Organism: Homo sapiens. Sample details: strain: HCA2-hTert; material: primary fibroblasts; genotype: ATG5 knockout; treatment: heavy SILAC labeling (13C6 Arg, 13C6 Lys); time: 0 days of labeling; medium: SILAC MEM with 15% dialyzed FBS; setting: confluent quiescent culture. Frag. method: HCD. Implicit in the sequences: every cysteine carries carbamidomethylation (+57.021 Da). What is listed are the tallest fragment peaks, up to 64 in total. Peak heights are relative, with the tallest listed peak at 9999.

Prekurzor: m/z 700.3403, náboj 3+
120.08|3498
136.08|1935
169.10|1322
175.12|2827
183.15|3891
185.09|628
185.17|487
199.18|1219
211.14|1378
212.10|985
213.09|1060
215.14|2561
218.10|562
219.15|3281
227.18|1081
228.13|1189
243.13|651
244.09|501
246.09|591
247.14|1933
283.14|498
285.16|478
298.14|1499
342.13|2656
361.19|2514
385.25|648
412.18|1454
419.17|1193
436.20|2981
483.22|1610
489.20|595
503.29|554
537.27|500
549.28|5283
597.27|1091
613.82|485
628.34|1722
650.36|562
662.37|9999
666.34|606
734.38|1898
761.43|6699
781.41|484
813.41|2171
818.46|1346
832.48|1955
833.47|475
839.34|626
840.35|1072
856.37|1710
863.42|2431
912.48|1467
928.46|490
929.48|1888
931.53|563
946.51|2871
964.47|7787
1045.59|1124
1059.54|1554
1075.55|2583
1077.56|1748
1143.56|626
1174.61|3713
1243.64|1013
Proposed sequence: VFNMSYNPAENAVLLCTR
Probability: 99%
PTMs: only the fixed ones
Elemental formula: C91H143N25O28S2
Intensity explained: 56%
Source protein: Coatomer subunit alpha (COPA, P53621)
Protein positions: 365-382
Measured neutral mass: 2097.999 Da
Stretches of unproven order: V1-F2, M4-N7, P8-A9, N11-A12, C16-T17
Peaks accounted for: 662.37 [y5] | 761.43 [y6] | 549.28 [y4] | 120.08 [immonium F] | 219.15 [a2] | 436.20 [y3] | 946.51 [y8] | 175.12 [y1] | 1075.55 [y9] | 361.19 [b3] | 136.08 [immonium Y] | 247.14 [b2] | 929.48 [y8-NH3] | 856.37 [b7] | 483.22 [PAENA internal] | 298.14 [PAE internal] | 412.18 [NPAE internal] | 169.10 [PA internal] | 199.18 [LL-CO internal] | 419.17 [y3-NH3] | 227.18 [LL internal] | 1243.64 [y11] | 212.10 [NP internal] | 839.34 [b7-NH3] | 246.09 [NM internal] | 218.10 [NM-CO internal] | 244.09 [EN internal] | 283.14 [NPA internal] | 613.82 [y11-NH3++] | 285.16 [NAV internal]